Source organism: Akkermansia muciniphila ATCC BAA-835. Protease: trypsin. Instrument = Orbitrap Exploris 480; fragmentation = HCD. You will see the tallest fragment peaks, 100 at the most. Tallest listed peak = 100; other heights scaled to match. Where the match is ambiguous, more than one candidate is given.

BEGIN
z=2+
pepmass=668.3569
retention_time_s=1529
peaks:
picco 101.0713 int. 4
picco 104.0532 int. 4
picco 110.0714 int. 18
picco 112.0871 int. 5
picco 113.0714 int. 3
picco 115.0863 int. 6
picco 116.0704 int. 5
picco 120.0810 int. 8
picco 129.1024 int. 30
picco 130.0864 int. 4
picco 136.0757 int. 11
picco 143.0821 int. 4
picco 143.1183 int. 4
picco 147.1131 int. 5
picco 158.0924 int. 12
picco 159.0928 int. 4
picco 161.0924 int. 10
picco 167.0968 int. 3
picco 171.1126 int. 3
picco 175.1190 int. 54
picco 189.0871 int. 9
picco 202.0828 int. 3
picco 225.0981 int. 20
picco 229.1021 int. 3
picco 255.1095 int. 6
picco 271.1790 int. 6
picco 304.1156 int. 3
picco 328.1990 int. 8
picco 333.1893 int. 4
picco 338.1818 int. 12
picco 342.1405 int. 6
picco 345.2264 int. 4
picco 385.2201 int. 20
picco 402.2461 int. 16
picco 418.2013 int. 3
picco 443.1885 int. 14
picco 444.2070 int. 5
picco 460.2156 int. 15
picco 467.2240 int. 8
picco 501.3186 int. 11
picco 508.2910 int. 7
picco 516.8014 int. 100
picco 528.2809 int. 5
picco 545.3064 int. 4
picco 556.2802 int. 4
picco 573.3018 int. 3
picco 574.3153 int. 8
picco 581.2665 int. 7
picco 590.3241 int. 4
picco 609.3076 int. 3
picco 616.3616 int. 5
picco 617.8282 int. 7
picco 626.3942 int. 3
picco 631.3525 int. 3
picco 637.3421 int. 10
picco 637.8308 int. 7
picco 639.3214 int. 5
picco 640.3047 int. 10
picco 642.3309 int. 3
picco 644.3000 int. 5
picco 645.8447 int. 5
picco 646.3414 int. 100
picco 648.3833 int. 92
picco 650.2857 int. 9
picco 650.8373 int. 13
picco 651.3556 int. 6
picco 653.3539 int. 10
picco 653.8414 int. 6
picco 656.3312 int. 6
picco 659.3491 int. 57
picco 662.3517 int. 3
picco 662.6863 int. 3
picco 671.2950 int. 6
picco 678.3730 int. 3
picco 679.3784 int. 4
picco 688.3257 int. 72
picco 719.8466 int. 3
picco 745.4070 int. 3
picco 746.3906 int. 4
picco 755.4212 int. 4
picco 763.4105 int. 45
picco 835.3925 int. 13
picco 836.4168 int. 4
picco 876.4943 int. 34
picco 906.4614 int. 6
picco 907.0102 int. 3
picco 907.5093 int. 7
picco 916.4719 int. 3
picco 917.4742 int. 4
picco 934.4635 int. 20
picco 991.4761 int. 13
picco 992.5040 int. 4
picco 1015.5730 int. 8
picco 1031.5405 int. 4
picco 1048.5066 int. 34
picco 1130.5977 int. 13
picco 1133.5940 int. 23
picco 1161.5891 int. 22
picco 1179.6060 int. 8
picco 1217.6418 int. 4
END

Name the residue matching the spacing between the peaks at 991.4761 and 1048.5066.
A gap of 57.0305 fits glycine (G), residue mass 57.0215.

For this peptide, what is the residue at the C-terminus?
Arginine, i.e. R.

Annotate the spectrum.
516.8014 y9^2, 648.3833 y6, 688.3257 b6, 659.3491 parent-H2O^2, 175.1190 y1, 763.4105 y7, 876.4943 y8, 1048.5066 b10, 1133.5940 a11, 1161.5891 b11, 934.4635 b8, 385.2201 y4-NH3, 402.2461 y4, 460.2156 b4, 443.1885 b4-NH3, 991.4761 b9, 1130.5977 y10-NH3, 835.3925 b7, 158.0924 y1-NH3, 501.3186 y5, 161.0924 a2, 189.0871 b2, 120.0810 imm. F, 574.3153 y10^2, 328.1990 y3-NH3, 1015.5730 y9-NH3, 508.2910 y9-NH3^2, 617.8282 y11^2, 671.2950 b6-NH3, 271.1790 y2-NH3, 112.0871 imm. R-NH3, 345.2264 y3, 545.3064 a5, 746.3906 y7-NH3, 143.1183 int. GI-CO, 745.4070 y7-H2O, 418.2013 b7^2, 631.3525 y6-NH3, 573.3018 b5, 304.1156 b3, 171.1126 int. GI

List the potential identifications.
TSDRIDFVGGIR
Conf.: almost certain, 99%

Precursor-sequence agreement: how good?
m/z (calc) = 668.3544; error = +3.7 ppm.

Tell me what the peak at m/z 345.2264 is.
Identity of m/z 345.2264: y3 - the last 3 residues (GIR), charge 1+.